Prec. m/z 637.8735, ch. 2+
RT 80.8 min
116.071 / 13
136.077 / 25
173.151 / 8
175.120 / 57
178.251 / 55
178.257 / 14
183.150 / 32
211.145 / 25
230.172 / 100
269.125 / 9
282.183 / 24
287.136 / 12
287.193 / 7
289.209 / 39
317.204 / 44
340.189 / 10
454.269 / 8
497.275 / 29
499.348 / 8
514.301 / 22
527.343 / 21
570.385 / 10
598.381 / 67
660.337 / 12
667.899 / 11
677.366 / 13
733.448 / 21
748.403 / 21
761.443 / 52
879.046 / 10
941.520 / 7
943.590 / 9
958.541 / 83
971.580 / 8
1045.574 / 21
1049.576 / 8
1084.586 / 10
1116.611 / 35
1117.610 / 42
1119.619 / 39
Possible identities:
#1 [TMT6plex]-SPLAYPIER (0.99)
Elemental formula: C56[13C]4H96N13[15N]O16; Monoisotopic mass: 1273.7233 Da; Share of listed intensity explained: 72%; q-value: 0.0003; From protein: N-acetylmuramoyl-L-alanine amidase (Dhaf_2674, B8FW88); Specificity: one end was not made by the enzyme; Order taken from the database: P2-L3, P6-I7
Fragment annotation: 136.077 is Imm-Y, 175.120 is y1, 183.150 is internal PL-CO, 211.145 is internal PL, 230.172 is tag ion, 282.183 is internal PLA, 287.136 is y2-NH3, 289.209 is a1, 317.204 is b1, 340.189 is internal PIE, 497.275 is y4-NH3, 499.348 is a3, 514.301 is y4, 527.343 is b3, 570.385 is a4, 598.381 is b4, 660.337 is y5-NH3, 677.366 is y5, 733.448 is a5, 748.403 is y6, 761.443 is b5, 941.520 is y8-NH3, 943.590 is a7, 958.541 is y8, 971.580 is b7

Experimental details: Organism: Desulfitobacterium hafniense DCB-2. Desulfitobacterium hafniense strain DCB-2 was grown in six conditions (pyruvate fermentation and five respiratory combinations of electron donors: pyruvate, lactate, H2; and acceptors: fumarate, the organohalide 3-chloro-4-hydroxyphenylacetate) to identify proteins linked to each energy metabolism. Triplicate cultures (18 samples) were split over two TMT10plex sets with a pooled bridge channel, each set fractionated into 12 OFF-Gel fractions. The sample: strain: DCB-2; material: cells; extract: OFF-Gel peptide fraction; fraction: 08. The peptides result from digestion with trypsin. These are HCD spectra acquired on Orbitrap Fusion Lumos.